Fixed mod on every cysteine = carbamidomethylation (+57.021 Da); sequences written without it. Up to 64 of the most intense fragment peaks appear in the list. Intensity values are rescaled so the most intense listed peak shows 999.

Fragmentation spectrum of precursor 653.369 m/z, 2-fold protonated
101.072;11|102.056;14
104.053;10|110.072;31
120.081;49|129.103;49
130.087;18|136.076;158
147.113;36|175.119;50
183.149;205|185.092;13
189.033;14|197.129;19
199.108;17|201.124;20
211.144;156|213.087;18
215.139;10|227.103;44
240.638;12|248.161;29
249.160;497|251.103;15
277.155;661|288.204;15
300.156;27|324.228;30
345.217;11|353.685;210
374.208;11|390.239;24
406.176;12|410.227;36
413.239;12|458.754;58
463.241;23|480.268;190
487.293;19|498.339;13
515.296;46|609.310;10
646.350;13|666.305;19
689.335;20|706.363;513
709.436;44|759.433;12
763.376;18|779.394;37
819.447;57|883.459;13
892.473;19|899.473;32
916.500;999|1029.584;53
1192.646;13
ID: IYIPLPEPHAR
How sure: firm
Molecular formula: C62H96N16O15
Explained intensity: 88%
Bond coverage: 8 of 10
Species: Homo sapiens
Order not shown by the fragments: P8-A10
Annotated peaks:
ion	m/z
y1	175.119
y4	480.268
y5	609.310
y6	706.363
y6^2+	353.685
y7	819.447
y7^2+	410.227
y8	916.500
y8^2+	458.754
y9	1029.584
y9^2+	515.296
y10	1192.646
b2	277.155
b3	390.239
b4	487.293
y4-NH3	463.241
y6-NH3	689.335
y8-NH3	899.473
a2	249.160
int. IP-CO	183.149
int. PE-CO	199.108
int. IP	211.144
int. PE	227.103
int. IPL	324.228
int. YIP	374.208
imm E	102.056
imm H	110.072
imm Y	136.076

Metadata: The sample was sourced from Homo sapiens. Recorded for this sample: material: bladder tissue; method: LC-MS/MS, Q Exactive HF. Proteolysis: trypsin. The data were collected using HCD fragmentation.